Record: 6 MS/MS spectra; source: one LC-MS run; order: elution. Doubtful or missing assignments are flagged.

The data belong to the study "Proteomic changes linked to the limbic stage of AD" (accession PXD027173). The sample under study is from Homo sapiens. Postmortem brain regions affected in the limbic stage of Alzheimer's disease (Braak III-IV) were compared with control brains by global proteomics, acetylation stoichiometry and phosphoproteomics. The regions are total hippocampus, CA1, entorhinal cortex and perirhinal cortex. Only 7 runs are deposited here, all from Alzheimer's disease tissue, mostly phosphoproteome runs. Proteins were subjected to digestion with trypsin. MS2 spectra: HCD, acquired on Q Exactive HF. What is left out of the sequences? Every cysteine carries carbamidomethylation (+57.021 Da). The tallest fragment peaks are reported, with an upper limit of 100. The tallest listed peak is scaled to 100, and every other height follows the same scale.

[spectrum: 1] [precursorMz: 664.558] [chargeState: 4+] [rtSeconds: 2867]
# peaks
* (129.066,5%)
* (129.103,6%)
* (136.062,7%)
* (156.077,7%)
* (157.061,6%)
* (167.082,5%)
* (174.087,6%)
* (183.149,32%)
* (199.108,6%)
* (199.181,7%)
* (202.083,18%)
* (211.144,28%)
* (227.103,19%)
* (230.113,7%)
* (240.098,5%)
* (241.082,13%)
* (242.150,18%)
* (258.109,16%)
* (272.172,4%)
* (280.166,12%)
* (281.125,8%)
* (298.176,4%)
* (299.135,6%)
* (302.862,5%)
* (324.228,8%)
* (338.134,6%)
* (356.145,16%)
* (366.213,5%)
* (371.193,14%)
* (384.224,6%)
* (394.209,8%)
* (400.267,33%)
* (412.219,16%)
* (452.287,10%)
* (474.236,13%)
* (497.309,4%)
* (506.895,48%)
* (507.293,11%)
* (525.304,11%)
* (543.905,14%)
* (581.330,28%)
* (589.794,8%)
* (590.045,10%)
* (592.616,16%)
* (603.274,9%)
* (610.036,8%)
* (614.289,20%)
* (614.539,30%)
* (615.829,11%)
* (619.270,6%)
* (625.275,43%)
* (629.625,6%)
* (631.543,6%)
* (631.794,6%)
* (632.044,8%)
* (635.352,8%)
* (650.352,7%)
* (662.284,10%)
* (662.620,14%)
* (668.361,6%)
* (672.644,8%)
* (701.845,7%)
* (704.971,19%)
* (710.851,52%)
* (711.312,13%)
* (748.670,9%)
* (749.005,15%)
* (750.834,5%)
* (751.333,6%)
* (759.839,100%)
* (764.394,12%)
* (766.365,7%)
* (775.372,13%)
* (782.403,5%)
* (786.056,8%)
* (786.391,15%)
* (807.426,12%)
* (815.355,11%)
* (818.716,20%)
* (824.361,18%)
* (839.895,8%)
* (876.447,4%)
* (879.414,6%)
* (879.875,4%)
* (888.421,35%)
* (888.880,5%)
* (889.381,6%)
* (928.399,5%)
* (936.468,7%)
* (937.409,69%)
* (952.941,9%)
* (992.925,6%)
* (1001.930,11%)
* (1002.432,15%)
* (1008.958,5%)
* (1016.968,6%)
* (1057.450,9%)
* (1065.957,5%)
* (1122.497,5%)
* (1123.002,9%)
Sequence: GGSPIIQEPEEPSEHREESS[Phospho]PRK
P(correct): 0.85
Also possible: GGSPIIQEPEEPSEHREES[Phospho]SPRK 0.10
Elemental formula: C107H172N33O44P | Calculated monoisotopic mass: 2654.1974 Da | Share of listed intensity explained: 76% | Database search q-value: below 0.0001 | Precursor neutral mass: 2654.203 Da
Fragment assignments under the best match:
m/z 129.103: y1-18
m/z 174.087: a3
m/z 183.149: internal PI-28
m/z 199.108: internal EP-28
m/z 202.083: b3
m/z 211.144: internal PI
m/z 227.103: internal EP
m/z 230.113: internal QE-28
m/z 240.098: internal QE-18
m/z 242.150: internal IQ
m/z 258.109: internal QE
m/z 280.166: internal SPI-18
m/z 281.125: b4-18
m/z 298.176: internal SPI
m/z 299.135: b4
m/z 324.228: internal PII
m/z 338.134: internal EPE-18
m/z 356.145: internal EPE
m/z 371.193: internal IQE
m/z 384.224: a5
m/z 394.209: b5-18
m/z 400.267: y3
m/z 412.219: b5
m/z 452.287: internal PIIQ
m/z 497.309: a6
m/z 506.895: y12^3+
m/z 507.293: b6-18
m/z 525.304: b6
m/z 581.330: internal PIIQE
m/z 603.274: y9^2+
m/z 614.289: y20^4+
m/z 614.539: y20^4+ iso1
m/z 625.275: y15^3+
m/z 635.352: b7-18
m/z 710.851: y12-98^2+
m/z 711.312: y11^2+
m/z 748.670: y18^3+
m/z 749.005: y18^3+ iso1
m/z 750.834: y12-18^2+
m/z 751.333: y12-18^2+ iso1
m/z 759.839: y12^2+
m/z 764.394: b8-18
m/z 775.372: y13-98^2+
m/z 782.403: b8
m/z 815.355: y13-18^2+
m/z 818.716: y20^3+
m/z 824.361: y13^2+
m/z 839.895: y14-98^2+
m/z 879.875: y14-18^2+
m/z 888.421: y15-98^2+
m/z 888.880: y14^2+
m/z 889.381: y14^2+ iso1
m/z 928.399: y15-18^2+
m/z 937.409: y15^2+
m/z 952.941: y16-98^2+
m/z 992.925: y16-18^2+
m/z 1001.930: y16^2+
m/z 1002.432: y16^2+ iso1
m/z 1016.968: y17-98^2+
m/z 1057.450: y17-17^2+
m/z 1065.957: y17^2+
m/z 1122.497: y18^2+
m/z 1123.002: y18^2+ iso1

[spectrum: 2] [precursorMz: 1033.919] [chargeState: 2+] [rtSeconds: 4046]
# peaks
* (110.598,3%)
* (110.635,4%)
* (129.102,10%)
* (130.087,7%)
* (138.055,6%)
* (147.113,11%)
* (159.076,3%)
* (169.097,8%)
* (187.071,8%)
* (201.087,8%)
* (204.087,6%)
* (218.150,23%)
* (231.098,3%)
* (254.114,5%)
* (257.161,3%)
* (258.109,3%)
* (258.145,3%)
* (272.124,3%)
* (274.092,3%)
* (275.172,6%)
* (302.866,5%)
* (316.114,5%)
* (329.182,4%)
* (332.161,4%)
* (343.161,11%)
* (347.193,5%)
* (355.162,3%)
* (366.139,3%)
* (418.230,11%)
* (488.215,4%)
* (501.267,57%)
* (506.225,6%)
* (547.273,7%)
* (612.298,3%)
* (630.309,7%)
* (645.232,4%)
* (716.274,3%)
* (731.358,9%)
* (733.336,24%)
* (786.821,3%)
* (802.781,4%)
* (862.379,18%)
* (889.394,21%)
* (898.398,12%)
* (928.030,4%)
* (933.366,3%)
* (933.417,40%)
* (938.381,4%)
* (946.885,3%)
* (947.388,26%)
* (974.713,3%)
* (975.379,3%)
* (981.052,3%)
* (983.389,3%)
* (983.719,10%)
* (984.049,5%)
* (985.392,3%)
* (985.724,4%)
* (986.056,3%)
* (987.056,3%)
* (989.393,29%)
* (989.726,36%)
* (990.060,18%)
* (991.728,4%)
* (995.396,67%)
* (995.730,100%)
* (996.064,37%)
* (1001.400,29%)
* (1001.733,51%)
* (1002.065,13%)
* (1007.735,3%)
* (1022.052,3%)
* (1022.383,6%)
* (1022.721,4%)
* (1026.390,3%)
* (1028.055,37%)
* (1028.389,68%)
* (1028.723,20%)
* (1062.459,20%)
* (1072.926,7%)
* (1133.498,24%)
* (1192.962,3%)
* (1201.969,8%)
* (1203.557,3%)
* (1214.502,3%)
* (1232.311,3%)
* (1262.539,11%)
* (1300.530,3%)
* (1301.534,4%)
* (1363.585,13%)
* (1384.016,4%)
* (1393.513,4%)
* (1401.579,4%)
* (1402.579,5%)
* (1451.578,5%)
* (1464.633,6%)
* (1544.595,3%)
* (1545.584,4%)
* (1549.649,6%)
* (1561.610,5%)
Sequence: SSPAYCTS[Phospho]SSDITEPEQK
P(correct): 0.40
Also possible: SSPAYCTSS[Phospho]SDITEPEQK 0.25; SSPAYCTSSS[Phospho]DITEPEQK 0.20
Precursor neutral mass: 2065.823 Da
Fragment assignments under the best match:
m/z 129.102: y1-18
m/z 130.087: y1-17
m/z 147.113: y1
m/z 254.114: b3-18
m/z 257.161: y2-18
m/z 258.145: y2-17
m/z 272.124: b3
m/z 275.172: y2
m/z 343.161: b4
m/z 488.215: b5-18
m/z 501.267: y4
m/z 506.225: b5
m/z 612.298: y5-18
m/z 630.309: y5
m/z 731.358: y6
m/z 946.885: y16^2+
m/z 1300.530: y11
m/z 1301.534: y11 iso1
m/z 1401.579: y12
m/z 1402.579: y12 iso1
m/z 1544.595: y13-17
m/z 1561.610: y13

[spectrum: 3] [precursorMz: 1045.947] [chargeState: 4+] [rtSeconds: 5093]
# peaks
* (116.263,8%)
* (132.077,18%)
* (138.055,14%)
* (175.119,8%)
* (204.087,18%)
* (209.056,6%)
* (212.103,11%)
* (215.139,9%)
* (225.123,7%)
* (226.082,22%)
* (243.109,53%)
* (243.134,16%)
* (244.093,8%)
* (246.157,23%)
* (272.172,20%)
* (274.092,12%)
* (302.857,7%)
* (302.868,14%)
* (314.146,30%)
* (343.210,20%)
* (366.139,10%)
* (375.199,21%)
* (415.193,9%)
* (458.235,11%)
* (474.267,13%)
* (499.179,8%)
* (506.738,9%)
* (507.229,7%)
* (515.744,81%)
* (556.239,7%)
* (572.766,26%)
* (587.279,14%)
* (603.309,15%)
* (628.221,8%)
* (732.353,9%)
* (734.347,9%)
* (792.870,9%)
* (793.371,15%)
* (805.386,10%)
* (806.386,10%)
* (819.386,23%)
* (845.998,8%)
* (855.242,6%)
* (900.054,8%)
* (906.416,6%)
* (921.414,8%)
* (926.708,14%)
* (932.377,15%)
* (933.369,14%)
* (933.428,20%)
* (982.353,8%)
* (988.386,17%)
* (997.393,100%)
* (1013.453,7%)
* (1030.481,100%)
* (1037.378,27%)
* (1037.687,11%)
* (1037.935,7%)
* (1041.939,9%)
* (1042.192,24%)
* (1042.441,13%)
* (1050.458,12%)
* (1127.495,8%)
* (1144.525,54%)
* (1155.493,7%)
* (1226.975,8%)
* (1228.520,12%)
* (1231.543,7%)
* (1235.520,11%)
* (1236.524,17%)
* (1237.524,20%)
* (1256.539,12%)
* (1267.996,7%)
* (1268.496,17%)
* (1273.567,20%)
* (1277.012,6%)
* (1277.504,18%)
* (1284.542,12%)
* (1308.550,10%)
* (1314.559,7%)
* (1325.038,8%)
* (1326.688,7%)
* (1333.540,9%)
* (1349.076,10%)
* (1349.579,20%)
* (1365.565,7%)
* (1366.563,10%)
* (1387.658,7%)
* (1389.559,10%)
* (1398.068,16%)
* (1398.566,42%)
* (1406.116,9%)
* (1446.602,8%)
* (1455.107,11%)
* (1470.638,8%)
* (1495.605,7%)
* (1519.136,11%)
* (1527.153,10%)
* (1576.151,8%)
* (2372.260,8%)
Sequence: NQATSATS[Phospho]EKDNDDDQSDKGTYTIELENPNSEEVEAR
P(correct): 0.25
Also possible: NQATSATSEKDNDDDQS[Phospho]DKGTYTIELENPNSEEVEAR 0.25; NQATSAT[Phospho]SEKDNDDDQSDKGTYTIELENPNSEEVEAR 0.15; NQATSATSEKDNDDDQSDKGT[Phospho]YTIELENPNSEEVEAR 0.10
Precursor neutral mass: 4179.759 Da
Fragment assignments under the best match:
m/z 175.119: y1
m/z 212.103: internal NP
m/z 215.139: internal TI
m/z 225.123: internal IE-18
m/z 226.082: b2-17
m/z 243.109: b2
m/z 243.134: internal IE
m/z 244.093: internal DQ
m/z 246.157: y2
m/z 314.146: b3
m/z 375.199: y3
m/z 415.193: b4
m/z 474.267: y4
m/z 506.738: y9-18^2+
m/z 507.229: y9-17^2+
m/z 515.744: y9^2+
m/z 556.239: b6-17
m/z 572.766: y10^2+
m/z 603.309: y5
m/z 732.353: y6
m/z 806.386: y14-17^2+
m/z 819.386: y7
m/z 932.377: b25^3+
m/z 933.428: y8
m/z 1013.453: y9-17
m/z 1030.481: y9
m/z 1127.495: y10-17
m/z 1144.525: y10
m/z 1256.539: y11-17
m/z 1267.996: b23-18^2+
m/z 1268.496: b23-17^2+
m/z 1273.567: y11
m/z 1284.542: b24-98^2+
m/z 1325.038: b24-17^2+
m/z 1333.540: b24^2+
m/z 1349.076: b25-98^2+
m/z 1349.579: b25-98^2+ iso1
m/z 1389.559: b25-17^2+
m/z 1398.068: b25^2+
m/z 1398.566: b25^2+ iso1
m/z 1519.136: b27^2+
m/z 1527.153: b28-98^2+
m/z 1576.151: b28^2+

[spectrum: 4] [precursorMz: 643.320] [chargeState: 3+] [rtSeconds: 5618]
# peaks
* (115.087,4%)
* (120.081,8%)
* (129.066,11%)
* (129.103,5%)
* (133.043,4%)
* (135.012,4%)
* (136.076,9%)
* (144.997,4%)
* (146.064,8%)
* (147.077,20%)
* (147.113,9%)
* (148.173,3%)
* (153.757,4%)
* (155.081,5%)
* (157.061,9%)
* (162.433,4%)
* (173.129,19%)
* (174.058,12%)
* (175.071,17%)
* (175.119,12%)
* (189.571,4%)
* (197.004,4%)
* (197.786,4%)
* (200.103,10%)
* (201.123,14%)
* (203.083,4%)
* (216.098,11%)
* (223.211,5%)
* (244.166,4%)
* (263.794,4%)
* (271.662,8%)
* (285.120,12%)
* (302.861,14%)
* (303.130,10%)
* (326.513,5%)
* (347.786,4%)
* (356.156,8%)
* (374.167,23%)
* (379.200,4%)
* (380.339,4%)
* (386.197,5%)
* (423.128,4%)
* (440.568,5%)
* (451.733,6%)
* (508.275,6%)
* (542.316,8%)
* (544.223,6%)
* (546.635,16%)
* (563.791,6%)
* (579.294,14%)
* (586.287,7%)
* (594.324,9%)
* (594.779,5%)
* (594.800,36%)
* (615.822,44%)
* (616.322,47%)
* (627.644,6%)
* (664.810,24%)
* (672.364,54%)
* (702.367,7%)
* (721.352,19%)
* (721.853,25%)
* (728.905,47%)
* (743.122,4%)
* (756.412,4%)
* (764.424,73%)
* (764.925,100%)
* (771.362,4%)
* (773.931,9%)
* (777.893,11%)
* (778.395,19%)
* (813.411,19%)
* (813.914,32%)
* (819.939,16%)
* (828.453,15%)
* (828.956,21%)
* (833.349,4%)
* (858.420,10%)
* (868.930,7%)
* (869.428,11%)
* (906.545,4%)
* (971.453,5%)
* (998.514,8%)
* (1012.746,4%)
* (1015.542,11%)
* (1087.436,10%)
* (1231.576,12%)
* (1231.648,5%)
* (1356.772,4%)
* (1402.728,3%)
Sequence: SSQALLSQLYQS[Phospho]PNRR
P(correct): 0.99
Elemental formula: C78H131N26O29P | Calculated monoisotopic mass: 1926.9313 Da | Share of listed intensity explained: 67% | Precursor neutral mass: 1926.938 Da
Fragment assignments:
m/z 136.076: immonium Y
m/z 147.077: a2
m/z 157.061: b2-18
m/z 173.129: internal LS-28
m/z 175.071: b2
m/z 175.119: y1
m/z 200.103: internal QA
m/z 201.123: internal LS
m/z 216.098: internal SQ
m/z 271.662: y4^2+
m/z 285.120: b3-18
m/z 303.130: b3
m/z 356.156: b4-18
m/z 374.167: b4
m/z 451.733: y7-98^2+
m/z 508.275: y8-98^2+
m/z 542.316: y4
m/z 615.822: y10-98^2+
m/z 616.322: y10-98^2+ iso1
m/z 664.810: y10^2+
m/z 672.364: y11-98^2+
m/z 721.352: y11^2+
m/z 721.853: y11^2+ iso1
m/z 728.905: y12-98^2+
m/z 764.424: y13-98^2+
m/z 764.925: y13-98^2+ iso1
m/z 777.893: y12^2+
m/z 778.395: y12^2+ iso1
m/z 813.411: y13^2+
m/z 813.914: y13^2+ iso1
m/z 828.453: y14-98^2+
m/z 828.956: y14-98^2+ iso1
m/z 868.930: y14-17^2+
m/z 869.428: y14-17^2+ iso1
m/z 1015.542: y8-98

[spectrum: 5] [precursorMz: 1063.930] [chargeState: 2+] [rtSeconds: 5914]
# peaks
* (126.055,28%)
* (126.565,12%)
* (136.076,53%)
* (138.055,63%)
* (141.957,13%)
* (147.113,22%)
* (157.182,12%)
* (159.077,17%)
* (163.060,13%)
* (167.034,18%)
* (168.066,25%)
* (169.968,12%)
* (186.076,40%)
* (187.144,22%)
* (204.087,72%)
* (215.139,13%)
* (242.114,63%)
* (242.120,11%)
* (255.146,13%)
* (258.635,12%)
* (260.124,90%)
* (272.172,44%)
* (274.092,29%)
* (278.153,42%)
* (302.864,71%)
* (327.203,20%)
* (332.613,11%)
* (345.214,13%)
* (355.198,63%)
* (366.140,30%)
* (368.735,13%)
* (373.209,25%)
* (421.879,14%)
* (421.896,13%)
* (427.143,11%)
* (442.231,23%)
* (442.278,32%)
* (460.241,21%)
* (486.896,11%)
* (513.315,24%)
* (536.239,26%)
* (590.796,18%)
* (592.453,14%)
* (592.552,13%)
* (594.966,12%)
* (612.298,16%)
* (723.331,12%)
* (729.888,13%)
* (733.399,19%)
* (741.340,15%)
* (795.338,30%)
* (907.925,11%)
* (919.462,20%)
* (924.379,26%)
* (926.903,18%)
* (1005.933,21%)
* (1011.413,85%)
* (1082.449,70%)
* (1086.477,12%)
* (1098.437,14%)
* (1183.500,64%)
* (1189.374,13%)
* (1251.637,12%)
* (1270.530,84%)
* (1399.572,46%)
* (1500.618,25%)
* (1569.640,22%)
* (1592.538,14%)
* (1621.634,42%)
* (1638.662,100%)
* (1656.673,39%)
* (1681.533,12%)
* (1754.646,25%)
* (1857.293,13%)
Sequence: SATLSS[Phospho]TESTASEMQEEMK
P(correct): 0.95
Elemental formula: C80H136N21O40PS2 | Calculated monoisotopic mass: 2125.8432 Da | Share of listed intensity explained: 46% | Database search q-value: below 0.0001 | Precursor neutral mass: 2125.845 Da
Fragment assignments:
m/z 147.113: y1
m/z 159.077: b2
m/z 187.144: internal TL-28
m/z 215.139: internal TL
m/z 242.114: b3-18
m/z 260.124: b3
m/z 278.153: y2
m/z 345.214: a4
m/z 355.198: b4-18
m/z 373.209: b4
m/z 442.231: b5-18
m/z 460.241: b5
m/z 536.239: y4
m/z 795.338: y6
m/z 924.379: y7
m/z 1011.413: y8
m/z 1082.449: y9
m/z 1098.437: b11-18
m/z 1183.500: y10
m/z 1270.530: y11
m/z 1399.572: y12
m/z 1500.618: y13
m/z 1569.640: y14-98
m/z 1656.673: y15-98
m/z 1754.646: y15

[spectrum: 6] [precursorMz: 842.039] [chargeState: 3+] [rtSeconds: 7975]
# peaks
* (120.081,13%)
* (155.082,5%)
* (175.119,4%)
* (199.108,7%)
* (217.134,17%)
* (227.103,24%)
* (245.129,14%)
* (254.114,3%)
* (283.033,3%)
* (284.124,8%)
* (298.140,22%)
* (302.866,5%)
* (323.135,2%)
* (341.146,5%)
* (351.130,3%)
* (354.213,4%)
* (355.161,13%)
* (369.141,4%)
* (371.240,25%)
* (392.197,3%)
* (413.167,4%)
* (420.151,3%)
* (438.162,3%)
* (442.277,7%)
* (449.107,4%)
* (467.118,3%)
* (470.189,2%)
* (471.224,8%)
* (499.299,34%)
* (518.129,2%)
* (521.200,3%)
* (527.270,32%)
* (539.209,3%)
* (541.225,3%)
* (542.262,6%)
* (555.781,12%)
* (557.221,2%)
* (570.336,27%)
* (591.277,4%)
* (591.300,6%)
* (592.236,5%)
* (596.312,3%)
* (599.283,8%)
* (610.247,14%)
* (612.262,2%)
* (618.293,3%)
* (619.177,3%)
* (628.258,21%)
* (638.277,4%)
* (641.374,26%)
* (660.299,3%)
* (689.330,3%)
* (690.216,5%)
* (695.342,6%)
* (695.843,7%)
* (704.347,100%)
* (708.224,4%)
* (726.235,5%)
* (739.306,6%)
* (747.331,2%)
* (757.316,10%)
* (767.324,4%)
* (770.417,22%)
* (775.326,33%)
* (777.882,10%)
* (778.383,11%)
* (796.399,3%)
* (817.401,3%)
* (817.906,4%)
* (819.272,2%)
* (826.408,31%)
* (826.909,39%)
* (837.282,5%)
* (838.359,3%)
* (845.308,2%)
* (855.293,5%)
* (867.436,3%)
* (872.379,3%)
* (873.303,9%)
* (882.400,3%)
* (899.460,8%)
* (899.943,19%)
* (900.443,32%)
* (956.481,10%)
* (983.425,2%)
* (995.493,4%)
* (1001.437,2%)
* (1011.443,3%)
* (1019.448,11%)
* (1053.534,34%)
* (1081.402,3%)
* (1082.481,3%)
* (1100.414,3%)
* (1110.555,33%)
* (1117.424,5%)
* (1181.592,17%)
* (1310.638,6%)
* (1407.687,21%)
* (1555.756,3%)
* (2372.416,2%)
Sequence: DS[Phospho]PSSTAFPFPEAGPGEEAAGAPVR
P(correct): 0.95
Elemental formula: C107H159N28O41P | Calculated monoisotopic mass: 2523.0955 Da | Share of listed intensity explained: 86% | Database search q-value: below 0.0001 | Precursor neutral mass: 2523.095 Da
Fragment assignments:
m/z 120.081: immonium F
m/z 155.082: internal GP
m/z 175.119: y1
m/z 199.108: internal PE-28
m/z 217.134: internal FP-28
m/z 227.103: internal PE
m/z 245.129: internal FP
m/z 283.033: b2
m/z 284.124: internal PGE
m/z 298.140: internal PEA
m/z 341.146: internal GPGE
m/z 354.213: y3-17
m/z 355.161: internal PEAG
m/z 369.141: b4-98
m/z 371.240: y3
m/z 392.197: internal FPF
m/z 413.167: internal PGEE
m/z 442.277: y4
m/z 449.107: b4-18
m/z 467.118: b4
m/z 471.224: internal PFPE
m/z 499.299: y5
m/z 527.270: y11^2+
m/z 542.262: internal PFPEA
m/z 555.781: y12^2+
m/z 557.221: b6-98
m/z 570.336: y6
m/z 591.277: internal PSSTAF
m/z 591.300: y13^2+
m/z 599.283: internal PFPEAG
m/z 628.258: b7-98
m/z 641.374: y7
m/z 695.342: y15-18^2+
m/z 695.843: y15-18^2+ iso1
m/z 704.347: y15^2+
m/z 708.224: b7-18
m/z 726.235: b7
m/z 770.417: y8
m/z 775.326: b8-98
m/z 777.882: y16^2+
m/z 778.383: y16^2+ iso1
m/z 817.401: y17-18^2+
m/z 817.906: y17-18^2+ iso1
m/z 826.408: y17^2+
m/z 826.909: y17^2+ iso1
m/z 845.308: a8
m/z 855.293: b8-18
m/z 872.379: b9-98
m/z 873.303: b8
m/z 899.460: y9
m/z 899.943: y18^2+
m/z 900.443: y18^2+ iso1
m/z 956.481: y10
m/z 1019.448: b10-98
m/z 1053.534: y11
m/z 1110.555: y12
m/z 1117.424: b10
m/z 1181.592: y13
m/z 1310.638: y14
m/z 1407.687: y15